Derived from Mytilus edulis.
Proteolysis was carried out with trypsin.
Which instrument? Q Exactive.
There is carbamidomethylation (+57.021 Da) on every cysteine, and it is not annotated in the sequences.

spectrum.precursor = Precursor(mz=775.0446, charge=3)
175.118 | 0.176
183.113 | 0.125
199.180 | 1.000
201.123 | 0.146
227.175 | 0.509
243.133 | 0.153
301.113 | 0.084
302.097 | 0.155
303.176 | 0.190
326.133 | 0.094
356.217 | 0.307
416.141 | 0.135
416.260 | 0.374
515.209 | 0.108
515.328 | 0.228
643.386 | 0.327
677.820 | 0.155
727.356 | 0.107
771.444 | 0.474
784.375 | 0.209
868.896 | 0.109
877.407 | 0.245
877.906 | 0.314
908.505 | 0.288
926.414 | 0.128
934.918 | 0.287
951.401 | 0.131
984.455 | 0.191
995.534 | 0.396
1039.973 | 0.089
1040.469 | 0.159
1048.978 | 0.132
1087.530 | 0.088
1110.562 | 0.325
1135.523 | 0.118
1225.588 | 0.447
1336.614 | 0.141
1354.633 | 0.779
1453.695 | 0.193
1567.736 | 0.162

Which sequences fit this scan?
{"IIEVN[+0.9840]GENVEDDSHQQVIQR": "confident, 98%"}

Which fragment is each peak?
ion	m/z
y1+	175.118
a2+	199.180
b2+	227.175
int IE	243.133
int GEN	301.113
int N[+0.9840]GE	302.097
y2+	303.176
b3+	356.217
int N[+0.9840]GEN	416.141
y3+	416.260
y4+	515.328
y5+	643.386
y11++	677.820
y12++	727.356
y6+	771.444
y13++	784.375
y15-NH3++	868.896
y15++	877.407
y15++ iso1	877.906
y7+	908.505
y16-NH3++	926.414
y16++	934.918
y17++	984.455
y8+	995.534
y18-H2O++	1039.973
y18-NH3++	1040.469
y18++	1048.978
y9+	1110.562
y10+	1225.588
y11-H2O+	1336.614
y11+	1354.633
y12+	1453.695
y13+	1567.736

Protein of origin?
SLC9A3R1 (MEDL_3036, A0A8S3PUB7), residues 383 to 402.

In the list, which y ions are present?
y1, y2, y3, y4, y5, y6, y7, y8, y9, y10, y11, y12, y13, y15, y16, y17 and y18.